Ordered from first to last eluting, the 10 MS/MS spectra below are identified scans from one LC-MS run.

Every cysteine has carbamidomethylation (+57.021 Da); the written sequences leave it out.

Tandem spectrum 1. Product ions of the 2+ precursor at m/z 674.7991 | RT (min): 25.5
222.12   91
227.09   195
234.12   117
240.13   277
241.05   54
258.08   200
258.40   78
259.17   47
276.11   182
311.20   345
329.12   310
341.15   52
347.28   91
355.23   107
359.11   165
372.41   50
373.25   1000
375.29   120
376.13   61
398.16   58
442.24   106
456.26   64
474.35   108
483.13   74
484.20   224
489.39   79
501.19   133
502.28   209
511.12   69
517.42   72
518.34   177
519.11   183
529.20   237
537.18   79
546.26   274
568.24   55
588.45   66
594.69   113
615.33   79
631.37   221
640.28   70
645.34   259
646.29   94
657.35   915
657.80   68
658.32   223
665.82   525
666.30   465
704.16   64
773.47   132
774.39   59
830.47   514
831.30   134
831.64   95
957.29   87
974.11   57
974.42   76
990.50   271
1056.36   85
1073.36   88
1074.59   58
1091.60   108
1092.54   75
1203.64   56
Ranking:
1. CPTCGGAGNVVEK [0.99]
Mods: only the fixed ones
Bond coverage: 10 of 12
Protein match: Uncharacterized protein (AB1Y20_017101, A0AB34IBE3)
Organism: Prymnesium parvum
Measured neutral mass: 1347.584 Da
Fragment annotation: 240.13 -> b2-H2O, 258.08 -> b2, 276.11 -> y2, 341.15 -> b3-H2O, 359.11 -> b3, 375.29 -> y3, 456.26 -> y4-H2O, 474.35 -> y4, 501.19 -> b4-H2O, 519.11 -> b4, 546.26 -> y11²⁺, 588.45 -> y5, 594.69 -> y12²⁺, 615.33 -> b6-H2O, 645.34 -> y6, 646.29 -> y6 M+1, 665.82 -> precursor-H2O²⁺, 704.16 -> b7, 773.47 -> y8, 774.39 -> y8 M+1, 830.47 -> y9, 831.30 -> y9 M+1, 957.29 -> b10-NH3, 974.42 -> b10, 990.50 -> y10, 1056.36 -> b11-NH3, 1073.36 -> b11, 1091.60 -> y11, 1092.54 -> y11 M+1

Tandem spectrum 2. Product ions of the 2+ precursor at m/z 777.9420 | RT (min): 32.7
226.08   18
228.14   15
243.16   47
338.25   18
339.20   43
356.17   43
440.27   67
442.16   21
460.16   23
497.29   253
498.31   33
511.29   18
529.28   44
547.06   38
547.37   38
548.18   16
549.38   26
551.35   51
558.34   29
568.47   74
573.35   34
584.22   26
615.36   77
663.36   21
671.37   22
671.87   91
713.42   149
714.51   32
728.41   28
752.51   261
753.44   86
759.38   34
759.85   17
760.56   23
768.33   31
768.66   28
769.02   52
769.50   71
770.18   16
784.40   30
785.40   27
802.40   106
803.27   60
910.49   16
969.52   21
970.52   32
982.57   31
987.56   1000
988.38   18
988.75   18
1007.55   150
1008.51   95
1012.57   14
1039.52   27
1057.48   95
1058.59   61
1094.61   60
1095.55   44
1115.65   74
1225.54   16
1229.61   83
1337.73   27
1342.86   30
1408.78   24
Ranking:
1. VIINKPSTEQQVAK [0.99]
Mods: none
Bond coverage: 9 of 13
Protein match: Peptidase M24 domain-containing protein (AB1Y20_009655, A0AB34K0Z8)
Organism: Prymnesium parvum
Measured neutral mass: 1553.869 Da
Fragment annotation: 440.27 -> b4, 551.35 -> b5-NH3, 558.34 -> y10²⁺, 568.47 -> b5, 573.35 -> y5, 615.36 -> y11²⁺, 671.87 -> y12²⁺, 728.41 -> y13²⁺, 752.51 -> b7, 753.44 -> b7 M+1, 769.02 -> precursor-H2O²⁺, 969.52 -> y9-H2O, 970.52 -> y9-NH3, 982.57 -> b9, 987.56 -> y9, 988.38 -> y9 M+1, 1115.65 -> y10, 1229.61 -> y11, 1337.73 -> b12, 1342.86 -> y12, 1408.78 -> b13

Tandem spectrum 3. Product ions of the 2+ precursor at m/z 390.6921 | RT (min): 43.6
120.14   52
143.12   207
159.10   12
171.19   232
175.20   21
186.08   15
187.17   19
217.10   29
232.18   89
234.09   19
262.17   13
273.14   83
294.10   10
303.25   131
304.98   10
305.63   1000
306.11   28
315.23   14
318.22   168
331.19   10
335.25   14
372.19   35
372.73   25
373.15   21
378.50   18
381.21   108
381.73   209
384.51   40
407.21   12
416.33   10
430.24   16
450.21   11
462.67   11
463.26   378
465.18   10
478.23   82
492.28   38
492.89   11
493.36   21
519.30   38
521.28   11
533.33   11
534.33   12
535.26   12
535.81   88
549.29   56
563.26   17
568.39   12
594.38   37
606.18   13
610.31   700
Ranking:
1. GLFCAGR [0.99]
Mods: only the fixed ones
Bond coverage: 5 of 6
Protein match: T-complex protein 1 subunit eta (AB1Y20_012104, A0AB34IPZ6)
Organism: Prymnesium parvum
Measured neutral mass: 779.370 Da
Fragment annotation: 120.14 -> immonium F, 143.12 -> a2, 171.19 -> b2, 175.20 -> y1, 232.18 -> y2, 303.25 -> y3, 305.63 -> y5²⁺, 318.22 -> b3, 381.73 -> precursor-H2O²⁺, 463.26 -> y4, 478.23 -> b4, 549.29 -> b5, 610.31 -> y5

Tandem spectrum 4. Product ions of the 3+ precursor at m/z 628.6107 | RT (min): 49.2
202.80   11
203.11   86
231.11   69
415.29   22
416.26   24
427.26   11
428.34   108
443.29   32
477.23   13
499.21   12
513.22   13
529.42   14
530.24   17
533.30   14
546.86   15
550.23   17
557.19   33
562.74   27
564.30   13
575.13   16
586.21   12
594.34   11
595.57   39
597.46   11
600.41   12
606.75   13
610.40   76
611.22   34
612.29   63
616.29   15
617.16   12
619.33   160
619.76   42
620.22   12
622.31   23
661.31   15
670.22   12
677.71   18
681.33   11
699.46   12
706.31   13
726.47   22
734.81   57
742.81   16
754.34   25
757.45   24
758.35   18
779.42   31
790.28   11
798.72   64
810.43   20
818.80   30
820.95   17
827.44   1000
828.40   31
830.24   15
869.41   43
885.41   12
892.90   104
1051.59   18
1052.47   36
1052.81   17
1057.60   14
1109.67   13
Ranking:
1. VMGQNMVSESDMGKDKQ [0.99]
Mods: none
Bond coverage: 7 of 16
Protein match: NAD-dependent epimerase/dehydratase domain-containing protein (AB1Y20_003681, A0AB34J5H8)
Organism: Prymnesium parvum
Measured neutral mass: 1882.810 Da
Fragment annotation: 203.11 -> a2, 231.11 -> b2, 415.29 -> b8-H2O²⁺, 416.26 -> b4, 557.19 -> y5-H2O, 562.74 -> y10²⁺, 612.29 -> y11²⁺, 734.81 -> y13²⁺, 798.72 -> y14²⁺, 827.44 -> y15²⁺, 869.41 -> b16²⁺, 892.90 -> y16²⁺

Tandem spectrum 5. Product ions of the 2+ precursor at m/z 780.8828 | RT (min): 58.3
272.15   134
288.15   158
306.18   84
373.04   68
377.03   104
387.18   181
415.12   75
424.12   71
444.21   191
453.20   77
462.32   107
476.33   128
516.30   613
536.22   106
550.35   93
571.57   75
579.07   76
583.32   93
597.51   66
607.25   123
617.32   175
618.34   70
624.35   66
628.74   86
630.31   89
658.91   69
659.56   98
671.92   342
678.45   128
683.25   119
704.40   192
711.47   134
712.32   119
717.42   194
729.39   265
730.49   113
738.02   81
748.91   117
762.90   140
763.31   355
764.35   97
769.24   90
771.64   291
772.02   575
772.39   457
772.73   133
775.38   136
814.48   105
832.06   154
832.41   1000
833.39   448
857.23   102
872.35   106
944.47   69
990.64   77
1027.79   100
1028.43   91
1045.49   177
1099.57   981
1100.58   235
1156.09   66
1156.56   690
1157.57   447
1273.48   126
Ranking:
1. FASVGPAVGASTPEDR [0.99]
Mods: none
Bond coverage: 10 of 15
Protein match: Glutathione transferase (AB1Y20_023619, A0AB34JGS6)
Organism: Prymnesium parvum
Measured neutral mass: 1559.751 Da
Fragment annotation: 272.15 -> y2-H2O, 288.15 -> b3-H2O, 306.18 -> b3, 387.18 -> b4-H2O, 444.21 -> b5-H2O, 462.32 -> b5, 516.30 -> y4, 550.35 -> y11²⁺, 579.07 -> y12²⁺, 617.32 -> y5, 618.34 -> y5 M+1, 630.31 -> b7, 671.92 -> y14²⁺, 704.40 -> y6, 711.47 -> b8-H2O, 729.39 -> b8, 730.49 -> b8 M+1, 772.02 -> precursor-H2O²⁺, 775.38 -> y7, 832.41 -> y8, 833.39 -> y8 M+1, 944.47 -> b11, 1045.49 -> b12, 1099.57 -> y11, 1100.58 -> y11 M+1, 1156.56 -> y12, 1157.57 -> y12 M+1

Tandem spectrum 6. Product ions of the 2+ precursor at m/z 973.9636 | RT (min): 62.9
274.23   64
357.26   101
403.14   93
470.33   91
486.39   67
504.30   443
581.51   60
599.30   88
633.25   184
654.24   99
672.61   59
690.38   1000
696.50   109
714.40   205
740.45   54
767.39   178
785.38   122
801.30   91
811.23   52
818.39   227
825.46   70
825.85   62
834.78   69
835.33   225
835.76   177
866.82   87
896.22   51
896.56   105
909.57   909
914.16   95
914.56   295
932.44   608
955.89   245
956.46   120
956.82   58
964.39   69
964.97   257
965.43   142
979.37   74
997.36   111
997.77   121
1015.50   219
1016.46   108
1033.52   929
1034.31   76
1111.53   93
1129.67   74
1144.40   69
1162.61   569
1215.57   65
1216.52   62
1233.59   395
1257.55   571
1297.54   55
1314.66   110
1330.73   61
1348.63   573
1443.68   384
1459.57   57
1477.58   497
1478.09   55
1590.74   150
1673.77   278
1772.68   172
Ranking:
1. LTAALEDAETNQGETEVR [0.99]
Mods: none
Bond coverage: 14 of 17
Protein match: PCI domain-containing protein (AB1Y20_000231, A0AB34K7W8)
Organism: Prymnesium parvum
Measured neutral mass: 1945.913 Da
Fragment annotation: 274.23 -> y2, 357.26 -> b4, 403.14 -> y3, 470.33 -> b5, 486.39 -> y4-H2O, 504.30 -> y4, 599.30 -> b6, 633.25 -> y5, 690.38 -> y6, 696.50 -> b7-H2O, 714.40 -> b7, 767.39 -> b8-H2O, 785.38 -> b8, 801.30 -> y7-NH3, 818.39 -> y7, 866.82 -> y16²⁺, 896.56 -> b9-H2O, 914.56 -> b9, 932.44 -> y8, 964.97 -> precursor-H2O²⁺, 1015.50 -> b10, 1033.52 -> y9, 1111.53 -> b11-H2O, 1129.67 -> b11, 1144.40 -> y10-H2O, 1162.61 -> y10, 1215.57 -> y11-H2O, 1233.59 -> y11, 1257.55 -> b12, 1297.54 -> b13-NH3, 1314.66 -> b13, 1330.73 -> y12-H2O, 1348.63 -> y12, 1443.68 -> b14, 1459.57 -> y13-H2O, 1477.58 -> y13, 1590.74 -> y14, 1673.77 -> b16

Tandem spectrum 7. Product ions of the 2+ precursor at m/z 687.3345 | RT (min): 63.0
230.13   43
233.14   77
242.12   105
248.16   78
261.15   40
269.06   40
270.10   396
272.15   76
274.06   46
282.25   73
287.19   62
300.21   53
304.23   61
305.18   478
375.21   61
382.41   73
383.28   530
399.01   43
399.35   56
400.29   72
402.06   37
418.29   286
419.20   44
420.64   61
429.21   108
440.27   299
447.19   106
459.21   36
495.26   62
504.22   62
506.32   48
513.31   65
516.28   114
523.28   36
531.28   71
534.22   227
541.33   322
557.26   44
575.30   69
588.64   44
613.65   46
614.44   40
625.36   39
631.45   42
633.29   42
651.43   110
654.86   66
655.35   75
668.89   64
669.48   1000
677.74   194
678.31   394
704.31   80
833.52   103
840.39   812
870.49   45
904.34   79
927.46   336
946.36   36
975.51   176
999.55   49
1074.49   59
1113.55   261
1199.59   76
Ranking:
1. FLGESPPDEAGVR [0.99]
Mods: none
Bond coverage: 6 of 12
Protein match: Methyltransferase FkbM domain-containing protein (AB1Y20_007468, A0AB34IYP6)
Organism: Prymnesium parvum
Measured neutral mass: 1372.654 Da
Fragment annotation: 233.14 -> a2, 261.15 -> b2, 274.06 -> y2, 300.21 -> b3-H2O, 429.21 -> b4-H2O, 447.19 -> b4, 506.32 -> a5, 513.31 -> y5-H2O, 516.28 -> b5-H2O, 531.28 -> y5, 534.22 -> b5, 557.26 -> y11²⁺, 678.31 -> precursor-H2O²⁺, 840.39 -> y8, 927.46 -> y9, 1113.55 -> y11, 1199.59 -> b12

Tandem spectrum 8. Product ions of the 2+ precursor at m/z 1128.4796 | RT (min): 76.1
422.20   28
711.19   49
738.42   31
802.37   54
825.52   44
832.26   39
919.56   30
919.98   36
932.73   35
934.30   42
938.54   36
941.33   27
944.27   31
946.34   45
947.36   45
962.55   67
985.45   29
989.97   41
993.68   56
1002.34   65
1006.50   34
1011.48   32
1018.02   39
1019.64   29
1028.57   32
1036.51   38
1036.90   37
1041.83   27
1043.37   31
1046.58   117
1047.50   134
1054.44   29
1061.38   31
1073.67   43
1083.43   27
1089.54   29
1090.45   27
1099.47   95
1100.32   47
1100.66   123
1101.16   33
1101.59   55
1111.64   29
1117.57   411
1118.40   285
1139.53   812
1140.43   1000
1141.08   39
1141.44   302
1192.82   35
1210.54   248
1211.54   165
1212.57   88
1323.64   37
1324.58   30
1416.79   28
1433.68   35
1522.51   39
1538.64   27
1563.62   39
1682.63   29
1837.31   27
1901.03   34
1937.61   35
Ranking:
1. AVGVCACSQLAPGCGWCSSTK [0.90]
Mods: only the fixed ones
Bond coverage: 7 of 20
Protein match: Sulfite exporter TauE/SafE (AB1Y20_001462, A0AB34KC38)
Organism: Prymnesium parvum
Measured neutral mass: 2254.945 Da
Fragment annotation: 422.20 -> y4, 825.52 -> y7, 985.45 -> y8, 1028.57 -> b10-H2O, 1046.58 -> b10, 1089.54 -> a11, 1099.47 -> b11-H2O, 1100.32 -> b11-H2O M+1, 1100.66 -> b11-NH3, 1117.57 -> b11, 1118.40 -> b11 M+1, 1139.53 -> y10, 1210.54 -> y11, 1211.54 -> y11 M+1, 1323.64 -> y12, 1324.58 -> y12 M+1, 1433.68 -> y13-H2O, 1538.64 -> y14

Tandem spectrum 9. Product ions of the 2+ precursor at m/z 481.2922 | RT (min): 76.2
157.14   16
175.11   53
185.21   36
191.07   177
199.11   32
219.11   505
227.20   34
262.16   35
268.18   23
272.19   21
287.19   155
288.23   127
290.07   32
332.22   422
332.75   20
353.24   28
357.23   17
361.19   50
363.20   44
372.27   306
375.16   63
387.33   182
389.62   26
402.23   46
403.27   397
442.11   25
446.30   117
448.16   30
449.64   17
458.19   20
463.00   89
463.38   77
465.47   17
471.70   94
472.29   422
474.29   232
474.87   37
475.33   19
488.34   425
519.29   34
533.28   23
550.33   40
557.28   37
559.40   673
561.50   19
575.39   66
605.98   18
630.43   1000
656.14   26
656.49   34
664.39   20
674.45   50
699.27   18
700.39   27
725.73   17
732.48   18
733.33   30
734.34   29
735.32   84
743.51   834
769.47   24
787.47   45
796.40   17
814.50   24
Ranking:
1. FAIAATVIR [0.99]
Mods: none
Bond coverage: 8 of 8
Protein match: ABC transporter domain-containing protein (AB1Y20_017959, A0AB34JM39)
Organism: Prymnesium parvum
Measured neutral mass: 960.570 Da
Fragment annotation: 175.11 -> y1, 191.07 -> a2, 219.11 -> b2, 288.23 -> y2, 332.22 -> b3, 372.27 -> y7²⁺, 387.33 -> y3, 403.27 -> b4, 446.30 -> a5, 472.29 -> precursor-H2O²⁺, 474.29 -> b5, 488.34 -> y4, 557.28 -> b6-H2O, 559.40 -> y5, 575.39 -> b6, 630.43 -> y6, 656.49 -> b7-H2O, 674.45 -> b7, 743.51 -> y7, 769.47 -> b8-H2O, 787.47 -> b8, 814.50 -> y8

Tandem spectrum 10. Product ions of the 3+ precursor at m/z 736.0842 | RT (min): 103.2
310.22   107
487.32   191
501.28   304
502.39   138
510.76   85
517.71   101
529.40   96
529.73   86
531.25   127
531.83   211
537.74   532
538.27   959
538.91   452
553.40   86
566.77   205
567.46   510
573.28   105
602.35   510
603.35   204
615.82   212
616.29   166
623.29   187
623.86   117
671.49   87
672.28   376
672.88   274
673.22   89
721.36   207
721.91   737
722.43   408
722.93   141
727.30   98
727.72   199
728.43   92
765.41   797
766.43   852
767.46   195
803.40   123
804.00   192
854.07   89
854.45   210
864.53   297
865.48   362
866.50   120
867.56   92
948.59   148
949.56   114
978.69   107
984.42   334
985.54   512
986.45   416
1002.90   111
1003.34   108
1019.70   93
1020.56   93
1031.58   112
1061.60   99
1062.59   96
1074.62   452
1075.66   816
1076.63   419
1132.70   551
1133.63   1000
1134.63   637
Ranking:
1. VLIDHIQEIAPLVYTPTVGK [0.90]
Mods: none
Bond coverage: 8 of 19
Protein match: Malic enzyme (AB1Y20_021326, A0AB34JLQ1)
Organism: Prymnesium parvum
Measured neutral mass: 2205.231 Da
Fragment annotation: 501.28 -> y5, 502.39 -> y5 M+1, 531.25 -> b9²⁺, 538.27 -> y10²⁺, 566.77 -> b10²⁺, 573.28 -> y11²⁺, 602.35 -> y6, 603.35 -> y6 M+1, 615.82 -> b11²⁺, 672.28 -> b12²⁺, 721.91 -> b13²⁺, 765.41 -> y7, 864.53 -> y8, 948.59 -> b8, 949.56 -> b8 M+1, 1061.60 -> b9, 1074.62 -> y10, 1132.70 -> b10

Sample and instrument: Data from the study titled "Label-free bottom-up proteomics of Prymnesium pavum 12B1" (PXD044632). In terms of species, the sample is from Prymnesium parvum. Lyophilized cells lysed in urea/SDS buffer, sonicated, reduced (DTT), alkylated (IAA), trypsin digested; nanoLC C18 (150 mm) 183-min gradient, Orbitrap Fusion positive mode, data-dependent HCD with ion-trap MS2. The peptides result from digestion with trypsin. The measurements used Orbitrap Fusion as the mass spectrometer and CID for fragmentation. The fragment scans are low resolution (about ±0.5 m/z).